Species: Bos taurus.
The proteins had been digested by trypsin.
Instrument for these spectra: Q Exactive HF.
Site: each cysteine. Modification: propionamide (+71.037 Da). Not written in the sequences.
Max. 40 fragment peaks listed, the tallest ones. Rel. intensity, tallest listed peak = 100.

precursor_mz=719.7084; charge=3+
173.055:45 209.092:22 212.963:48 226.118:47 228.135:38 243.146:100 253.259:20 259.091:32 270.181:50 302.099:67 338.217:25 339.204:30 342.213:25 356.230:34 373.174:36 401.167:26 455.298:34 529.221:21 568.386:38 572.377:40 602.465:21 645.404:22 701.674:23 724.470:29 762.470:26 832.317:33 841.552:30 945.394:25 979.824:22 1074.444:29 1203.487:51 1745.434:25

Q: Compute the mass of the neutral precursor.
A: 2156.103 Da. Working: subtract the proton mass 1.00728 from the m/z, then multiply by 3.

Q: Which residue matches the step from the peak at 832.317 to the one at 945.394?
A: The interval measures 113.077 and matches leucine or isoleucine (L/I), residue mass 113.084.

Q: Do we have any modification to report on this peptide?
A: No, none.

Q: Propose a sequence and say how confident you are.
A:
* GDEVQCEIEELGVIINKVV: secure

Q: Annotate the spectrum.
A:
| m/z | ion |
|---|---|
| 572.38 | y5 |
| 841.55 | y8 |
| 173.06 | b2 |
| 302.10 | b3 |
| 401.17 | b4 |
| 529.22 | b5 |
| 832.32 | b7 |
| 945.39 | b8 |
| 1074.44 | b9 |
| 1203.49 | b10 |
| 373.17 | a4 |
| 270.18 | internal-LGV |
| 342.21 | internal-NKV |
| 356.23 | internal-INK |
| 455.30 | internal-INKV |

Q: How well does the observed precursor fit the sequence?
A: Computed m/z 719.7084, giving -0.1 ppm error.

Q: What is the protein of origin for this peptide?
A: Oxaloacetate tautomerase FAHD2B, mitochondrial (FAHD2B, Q2KIB0), residues 296 to 314 (other genes whose proteins hold it: 1).

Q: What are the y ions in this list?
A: y5 and y8.

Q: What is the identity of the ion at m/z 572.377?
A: For m/z 572.377, the assignment is y5: the last 5 residues (INKVV), charge 1+.